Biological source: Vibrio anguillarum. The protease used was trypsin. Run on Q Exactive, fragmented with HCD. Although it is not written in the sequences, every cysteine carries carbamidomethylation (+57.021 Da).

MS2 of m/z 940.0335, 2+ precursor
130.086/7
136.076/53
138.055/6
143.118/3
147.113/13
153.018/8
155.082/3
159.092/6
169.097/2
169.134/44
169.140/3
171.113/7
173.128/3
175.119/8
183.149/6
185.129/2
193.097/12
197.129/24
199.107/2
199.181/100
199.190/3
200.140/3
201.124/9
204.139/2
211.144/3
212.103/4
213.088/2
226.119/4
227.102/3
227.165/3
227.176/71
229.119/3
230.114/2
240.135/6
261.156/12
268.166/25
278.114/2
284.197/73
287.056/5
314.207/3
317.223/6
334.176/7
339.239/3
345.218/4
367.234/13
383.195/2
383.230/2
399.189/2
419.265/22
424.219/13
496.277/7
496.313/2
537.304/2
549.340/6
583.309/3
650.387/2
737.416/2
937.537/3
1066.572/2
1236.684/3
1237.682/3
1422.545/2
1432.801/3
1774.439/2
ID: IIGYPVAVESLSLIYNK
Confidence in the match: firm, 99%
Alternative assignments: none
Chemical formula: C89H143N19O25 | Calculated mass: 1878.0503 Da | Error: +1.2 ppm | Matched intensity: 77% | Bonds covered: 12 of 16 | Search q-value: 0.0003 | Protein: Maltodextrin-binding protein (malE, A0AAW4AYG6) | Location: 126-142 | Organism: Vibrio anguillarum | Neutral mass: 1878.052 Da
What each peak is: y1-NH3 = 130.086, imm. Y = 136.076, int IG-CO = 143.118, y1 = 147.113, int PV-CO = 169.134, int IG = 171.113, int SL-CO = 173.128, int PV = 197.129, a2 = 199.181, int SL = 201.124, b2 = 227.176, int VE = 229.119, y2 = 261.156, int PVA = 268.166, int YN = 278.114, b3 = 284.197, int LSL = 314.207, int IGY = 334.176, int PVAV = 367.234, y3 = 424.219, int PVAVE = 496.277, y4 = 537.304, int PVAVES = 583.309, y5 = 650.387, y6 = 737.416, y8 = 937.537, y9 = 1066.572, y11 = 1236.684, y11 isotope = 1237.682, y13 = 1432.801